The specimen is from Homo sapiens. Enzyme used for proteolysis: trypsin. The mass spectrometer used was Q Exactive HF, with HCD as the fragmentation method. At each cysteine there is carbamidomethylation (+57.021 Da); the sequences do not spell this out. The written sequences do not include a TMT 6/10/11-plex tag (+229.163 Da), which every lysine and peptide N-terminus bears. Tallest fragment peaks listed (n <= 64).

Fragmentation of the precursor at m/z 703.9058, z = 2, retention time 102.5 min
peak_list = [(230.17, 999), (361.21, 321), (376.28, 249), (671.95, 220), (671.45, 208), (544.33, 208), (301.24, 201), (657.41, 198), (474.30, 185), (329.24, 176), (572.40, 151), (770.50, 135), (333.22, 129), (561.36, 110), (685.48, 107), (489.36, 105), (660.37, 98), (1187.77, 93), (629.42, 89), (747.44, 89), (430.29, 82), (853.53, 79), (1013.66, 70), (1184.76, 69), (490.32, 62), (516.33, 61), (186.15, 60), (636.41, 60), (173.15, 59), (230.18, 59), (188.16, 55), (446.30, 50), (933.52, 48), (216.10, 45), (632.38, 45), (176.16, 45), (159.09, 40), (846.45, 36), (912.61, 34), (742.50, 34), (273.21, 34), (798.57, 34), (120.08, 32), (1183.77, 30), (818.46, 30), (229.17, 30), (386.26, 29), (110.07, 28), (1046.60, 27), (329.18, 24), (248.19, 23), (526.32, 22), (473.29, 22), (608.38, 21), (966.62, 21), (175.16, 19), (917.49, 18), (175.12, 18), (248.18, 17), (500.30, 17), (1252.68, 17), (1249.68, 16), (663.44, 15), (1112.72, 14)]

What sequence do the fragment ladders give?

Since the precursor at m/z 703.9058 has charge 2+, its neutral mass is 1405.797 Da.

Stepping through the y ions from the C-terminus, beginning from water plus a proton (19.018):
y1 376.28: +357.26 = K(+229.16)
y2 490.32: +114.04 = N
y3 561.36: +71.04 = A
y4 747.44: +186.08 = W
y5 933.52: +186.08 = W
y6 1046.60: +113.08 = L/I
End of the y ladder to MH+: 360.20 = M with the terminal +229.16

The b ladder begins at 1.007 (a proton) and is read from the N-terminus:
b1 361.21: +360.20 = M with the terminal +229.16
b2 474.30: +113.09 = L/I
b3 660.37: +186.07 = W
b4 846.45: +186.08 = W
b5 917.49: +71.04 = A
Remaining mass between the last b ion and MH+ - H2O: 471.30 = possibly K(+229.16) + N (order not shown)

Matched to MIWWANK, 1405.795 Da calc. The ladders do not distinguish L from I.

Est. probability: 0.99
Interpreted peaks:
159.09	immonium W
230.17	whole tag
333.22	a1+
361.21	b1+
376.28	y1+
446.30	a2+
473.29	y2-NH3+
474.30	b2+
490.32	y2+
544.33	y3-NH3+
561.36	y3+
632.38	a3+
660.37	b3+
747.44	y4+
818.46	a4+
846.45	b4+
917.49	b5+
933.52	y5+
1046.60	y6+